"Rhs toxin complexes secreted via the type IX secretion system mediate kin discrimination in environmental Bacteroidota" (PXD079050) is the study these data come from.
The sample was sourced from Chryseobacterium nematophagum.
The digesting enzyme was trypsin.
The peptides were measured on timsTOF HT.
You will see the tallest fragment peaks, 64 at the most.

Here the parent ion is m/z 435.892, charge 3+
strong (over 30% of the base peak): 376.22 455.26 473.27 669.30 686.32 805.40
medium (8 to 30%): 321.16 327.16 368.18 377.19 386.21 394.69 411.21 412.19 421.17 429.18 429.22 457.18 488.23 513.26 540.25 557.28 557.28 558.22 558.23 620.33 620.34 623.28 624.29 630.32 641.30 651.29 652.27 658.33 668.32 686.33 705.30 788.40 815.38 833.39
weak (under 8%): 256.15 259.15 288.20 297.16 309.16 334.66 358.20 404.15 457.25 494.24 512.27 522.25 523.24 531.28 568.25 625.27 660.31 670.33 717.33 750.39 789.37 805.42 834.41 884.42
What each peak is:
  327.16 int. PTQ
  334.66 b(5)-H2O^2
  358.20 y(3)-H2O
  376.22 y(3)
  411.21 b(3)-H2O
  429.22 b(3)
  455.26 y(4)-H2O
  473.27 y(4)
  540.25 b(4)-NH3
  557.28 b(4)
  558.23 int. HYQE
  620.34 y(5)
  658.33 a(5)
  669.30 b(5)-NH3
  686.32 b(5)
  805.40 a(6)
  815.38 b(6)-H2O
  833.39 b(6)
Shortlist:
#1 KHYQEFPTQK [confident]
Theoretical neutral mass: 1304.6513 Da | Share of listed intensity explained: 51% | Bond coverage: 5 of 9 | Protein's organism: Chryseobacterium nematophagum | Neutral mass: 1304.654 Da | Order taken from the database: K1-Y3, T8-K10